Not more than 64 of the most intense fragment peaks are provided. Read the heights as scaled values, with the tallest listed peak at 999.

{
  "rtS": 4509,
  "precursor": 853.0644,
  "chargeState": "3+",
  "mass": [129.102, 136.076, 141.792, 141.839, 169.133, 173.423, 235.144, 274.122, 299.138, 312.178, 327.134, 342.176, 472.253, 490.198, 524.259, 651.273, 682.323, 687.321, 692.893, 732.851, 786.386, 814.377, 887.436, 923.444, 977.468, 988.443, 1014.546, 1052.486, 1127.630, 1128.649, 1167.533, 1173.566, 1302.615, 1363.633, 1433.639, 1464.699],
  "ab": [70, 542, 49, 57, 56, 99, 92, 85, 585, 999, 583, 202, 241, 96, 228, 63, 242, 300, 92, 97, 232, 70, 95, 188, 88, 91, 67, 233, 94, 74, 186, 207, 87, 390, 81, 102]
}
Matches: {"YYYVQNVYTPVDEHVYPDHR": 0.99}
Modifications: none; Theoretical neutral mass: 2556.1710 Da; Error: +0.1 ppm; Bond coverage: 12 of 19; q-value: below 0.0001; Taxon: Homo sapiens; Precursor neutral mass: 2556.171 Da; Residues whose order the peaks leave open: V4-V7, P10-V11, P17-D18, H19-R20
Assigned peaks: 312.178 (y2); 524.259 (y4); 687.321 (y5); 786.386 (y6); 923.444 (y7); 1052.486 (y8); 1167.533 (y9); 1363.633 (y11); 682.323 (y11++); 1464.699 (y12); 732.851 (y12++); 814.377 (y13++); 327.134 (b2); 490.198 (b3); 299.138 (a2); 342.176 (internal-VQN); 136.076 (immonium Y)

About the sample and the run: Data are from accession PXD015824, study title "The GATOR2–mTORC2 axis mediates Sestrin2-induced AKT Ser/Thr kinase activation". The sample is from Homo sapiens. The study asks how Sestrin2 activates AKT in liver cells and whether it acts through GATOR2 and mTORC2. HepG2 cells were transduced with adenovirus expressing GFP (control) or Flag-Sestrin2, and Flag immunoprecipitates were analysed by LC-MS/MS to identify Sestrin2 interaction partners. Sample conditions: strain: HepG2; material: cell lysate; extract: anti-Flag pull-down; time: 24 h after adenovirus. Cleaved with trypsin. Which instrument and fragmentation? Orbitrap Fusion and HCD.